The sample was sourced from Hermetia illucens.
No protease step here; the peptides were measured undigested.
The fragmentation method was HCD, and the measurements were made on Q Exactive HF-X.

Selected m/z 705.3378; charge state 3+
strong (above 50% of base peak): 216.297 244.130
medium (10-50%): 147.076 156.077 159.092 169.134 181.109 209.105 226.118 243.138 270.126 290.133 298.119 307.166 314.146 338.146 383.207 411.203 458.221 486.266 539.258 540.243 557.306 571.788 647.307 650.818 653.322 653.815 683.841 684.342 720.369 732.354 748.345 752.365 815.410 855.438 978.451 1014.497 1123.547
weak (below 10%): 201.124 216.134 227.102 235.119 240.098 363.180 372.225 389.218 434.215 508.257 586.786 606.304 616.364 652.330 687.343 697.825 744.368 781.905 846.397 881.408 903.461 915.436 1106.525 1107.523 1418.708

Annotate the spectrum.
147.076 y1 +Q | 244.130 y2 +P | 372.225 y3 +K | 486.266 y4 +N | 557.306 y5 +A | 720.369 y6 +Y | 978.451 y8 +EE | 683.841 y11 2+ +PYK | 752.365 y12 2+ +H | 606.304 y15 3+ +IEA | 298.119 b2 +[-17.0265]-QW | 411.203 b3 +I | 540.243 b4 +E | 748.345 b6 +AH | 697.825 b11 2+ | 226.118 y2-H2O | 227.102 y2-NH3 | 270.126 a2 | 383.207 a3 | 338.146 int(EAH) | 389.218 int(PYK) | 647.307 int(PYKEE) | 159.092 immonium W | 684.342 y11 2+ iso1

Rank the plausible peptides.
[-17.0265]-QWIEAHPYKEEYANKPQ
Conf.: 99%
Lower-ranked matches: none in contention